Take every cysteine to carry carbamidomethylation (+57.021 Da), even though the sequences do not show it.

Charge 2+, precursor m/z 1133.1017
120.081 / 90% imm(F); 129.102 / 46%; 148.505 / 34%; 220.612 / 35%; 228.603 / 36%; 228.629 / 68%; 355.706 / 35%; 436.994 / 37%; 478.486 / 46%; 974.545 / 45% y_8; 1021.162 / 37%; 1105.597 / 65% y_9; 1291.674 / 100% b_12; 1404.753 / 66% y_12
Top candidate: GFESILDVLSVMYINAQLPR (prob. 0.60)

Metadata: Organism of origin: Homo sapiens. The sample: strain: A431; treatment: BH3-mimetic cocktail (ABT-737 plus S63845); dose: 2.5 µM ABT-737, 0.5 µM S63845. Enzyme: trypsin. Instrument: Orbitrap Eclipse, HCD.